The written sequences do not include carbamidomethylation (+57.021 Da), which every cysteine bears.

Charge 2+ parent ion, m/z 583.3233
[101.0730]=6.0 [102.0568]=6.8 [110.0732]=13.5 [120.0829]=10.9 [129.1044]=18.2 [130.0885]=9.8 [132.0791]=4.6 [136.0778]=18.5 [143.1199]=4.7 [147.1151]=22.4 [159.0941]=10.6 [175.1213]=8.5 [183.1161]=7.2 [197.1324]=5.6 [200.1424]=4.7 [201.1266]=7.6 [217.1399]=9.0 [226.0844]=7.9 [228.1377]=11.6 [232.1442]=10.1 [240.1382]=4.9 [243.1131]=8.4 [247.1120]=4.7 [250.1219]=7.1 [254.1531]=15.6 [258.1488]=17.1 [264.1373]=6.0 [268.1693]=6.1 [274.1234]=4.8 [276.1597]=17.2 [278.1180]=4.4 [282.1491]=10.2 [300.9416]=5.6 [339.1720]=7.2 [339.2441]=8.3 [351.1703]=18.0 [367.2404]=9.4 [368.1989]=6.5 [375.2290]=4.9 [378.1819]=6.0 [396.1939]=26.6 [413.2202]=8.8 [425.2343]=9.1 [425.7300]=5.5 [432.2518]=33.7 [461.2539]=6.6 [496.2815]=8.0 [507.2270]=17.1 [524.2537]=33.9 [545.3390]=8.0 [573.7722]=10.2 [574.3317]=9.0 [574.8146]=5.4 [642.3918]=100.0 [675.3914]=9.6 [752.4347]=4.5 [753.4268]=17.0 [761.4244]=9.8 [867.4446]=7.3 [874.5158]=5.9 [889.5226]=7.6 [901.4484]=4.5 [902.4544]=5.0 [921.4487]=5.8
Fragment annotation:
147.1151: y1+ +K
276.1597: y2+ +E
375.2290: y3+ +V
432.2518: y4+ +G
545.3390: y5+ +L
642.3918: y6+ +P
282.1491: b3+ +[-17.0265]-QGL
396.1939: b4+ +N
524.2537: b5+ +Q
129.1044: y1-H2O+
130.0885: y1-NH3+
258.1488: y2-H2O+
752.4347: y7-H2O+
753.4268: y7-NH3+
264.1373: b3-H2O+
378.1819: b4-H2O+
507.2270: b5-NH3+
254.1531: a3+
368.1989: a4+
574.8146: prec-NH3++
200.1424: internal-LN-CO
228.1377: internal-LN
243.1131: internal-NQ
268.1693: internal-PLG
367.2404: internal-PLGV
413.2202: internal-GLNQ
496.2815: internal-PLGVE
101.0730: immonium Q
102.0568: immonium E
Assignment: [-17.0265]-QGLNQPLGVEK (99%)
Modified residues: cyclisation to pyroglutamate on the N-terminus; Calculated monoisotopic mass: 1164.6139 Da; Intensity explained: 62%; Bond coverage: 8 of 10; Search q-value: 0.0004; Protein's organism: Brochothrix thermosphacta; Observed mass: 1164.632 Da; Stretches of unproven order: Q1-L3

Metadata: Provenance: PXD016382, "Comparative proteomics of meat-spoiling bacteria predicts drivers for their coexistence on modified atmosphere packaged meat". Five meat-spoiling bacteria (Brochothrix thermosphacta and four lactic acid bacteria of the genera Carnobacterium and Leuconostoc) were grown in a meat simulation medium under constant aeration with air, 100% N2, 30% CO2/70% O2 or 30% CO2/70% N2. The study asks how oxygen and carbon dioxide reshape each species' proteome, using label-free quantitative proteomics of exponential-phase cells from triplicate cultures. Conditions of this sample: material: bacterial cells; medium: meat simulation medium; time: exponential growth phase. The digestion used trypsin. Spectra were recorded on Q Exactive HF-X using HCD fragmentation.